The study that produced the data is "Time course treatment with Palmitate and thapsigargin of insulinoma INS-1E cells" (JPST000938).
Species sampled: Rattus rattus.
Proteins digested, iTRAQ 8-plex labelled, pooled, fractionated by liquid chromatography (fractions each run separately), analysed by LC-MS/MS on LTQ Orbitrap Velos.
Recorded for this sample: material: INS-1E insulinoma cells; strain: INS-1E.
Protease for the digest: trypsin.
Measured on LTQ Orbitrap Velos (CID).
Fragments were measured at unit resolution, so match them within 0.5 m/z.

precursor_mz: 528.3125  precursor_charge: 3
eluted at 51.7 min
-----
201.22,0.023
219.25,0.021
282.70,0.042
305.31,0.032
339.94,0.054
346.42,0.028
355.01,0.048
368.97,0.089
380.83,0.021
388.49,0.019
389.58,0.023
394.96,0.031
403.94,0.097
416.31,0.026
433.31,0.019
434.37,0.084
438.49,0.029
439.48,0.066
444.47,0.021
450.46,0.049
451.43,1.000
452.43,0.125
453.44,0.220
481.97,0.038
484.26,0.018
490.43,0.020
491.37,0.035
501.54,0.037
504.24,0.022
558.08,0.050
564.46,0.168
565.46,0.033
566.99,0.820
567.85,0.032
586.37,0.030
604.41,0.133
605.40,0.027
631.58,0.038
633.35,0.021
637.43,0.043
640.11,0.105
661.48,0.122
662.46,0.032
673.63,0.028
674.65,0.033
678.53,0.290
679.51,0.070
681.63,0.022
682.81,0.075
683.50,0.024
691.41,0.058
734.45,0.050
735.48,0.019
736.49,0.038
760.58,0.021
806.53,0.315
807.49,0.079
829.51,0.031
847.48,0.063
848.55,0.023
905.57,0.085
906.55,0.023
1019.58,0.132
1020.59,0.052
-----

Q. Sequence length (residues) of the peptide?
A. Length: 9 residues.

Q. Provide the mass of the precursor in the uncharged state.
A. 1581.916 Da, which is the difference m/z − 1.00728 multiplied by 3.

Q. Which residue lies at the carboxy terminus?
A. K, that is, lysine.

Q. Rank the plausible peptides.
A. {"[iTRAQ8plex]-EGLSDVNLK[iTRAQ8plex]": "secure, 99%"}

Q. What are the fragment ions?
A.
* 451.43 = y1
* 564.46 = y2
* 678.53 = y3
* 490.43 = y6²⁺
* 434.37 = b1
* 491.37 = b2
* 604.41 = b3
* 691.41 = b4
* 346.42 = b4²⁺
* 806.53 = b5
* 403.94 = b5²⁺
* 905.57 = b6
* 453.44 = b6²⁺
* 1019.58 = b7
* 566.99 = b8²⁺
* 661.48 = y3-NH3
* 760.58 = y4-NH3
* 452.43 = y1 isotope
* 565.46 = y2 isotope
* 605.40 = b3 isotope
* 662.46 = y3-NH3 isotope
* 679.51 = y3 isotope
* 807.49 = b5 isotope
* 906.55 = b6 isotope
* 1020.59 = b7 isotope

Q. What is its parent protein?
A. EEF1A lysine methyltransferase 2 (Eef1akmt2, A0A8I5ZLB6, Rattus norvegicus), residues 152 to 160.